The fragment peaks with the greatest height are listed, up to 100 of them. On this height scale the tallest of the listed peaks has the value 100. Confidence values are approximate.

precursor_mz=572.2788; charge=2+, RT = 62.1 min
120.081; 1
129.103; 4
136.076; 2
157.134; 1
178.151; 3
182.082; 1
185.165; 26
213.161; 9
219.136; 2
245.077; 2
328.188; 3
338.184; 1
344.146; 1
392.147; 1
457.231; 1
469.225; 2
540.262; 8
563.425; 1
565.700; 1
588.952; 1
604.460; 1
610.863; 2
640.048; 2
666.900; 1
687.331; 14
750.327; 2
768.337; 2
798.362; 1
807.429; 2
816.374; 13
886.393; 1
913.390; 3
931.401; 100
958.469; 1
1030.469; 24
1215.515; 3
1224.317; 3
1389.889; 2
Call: IVDEFAMRY (prob. 0.99)
Modified residues: none | Precursor mass error: +0.0 ppm | Share of listed intensity explained: 86% | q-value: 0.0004 | Residues the ladder does not order: none
Peak annotations:
* 120.081 = Imm-F
* 136.076 = Imm-Y
* 182.082 = y1
* 185.165 = a2
* 213.161 = b2
* 245.077 = int. DE
* 328.188 = b3
* 338.184 = y2
* 344.146 = int. VDE
* 392.147 = int. DEF
* 457.231 = b4
* 469.225 = y3
* 540.262 = y4
* 687.331 = y5
* 798.362 = y6-H2O
* 816.374 = y6
* 913.390 = y7-H2O
* 931.401 = y7
* 1030.469 = y8

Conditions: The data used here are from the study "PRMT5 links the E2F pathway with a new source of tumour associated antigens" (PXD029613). This one is from Homo sapiens. Experimental condition: strain: HCT116; material: colon cancer cells. Undigested sample; no protease applied. Instrument = Orbitrap Fusion Lumos.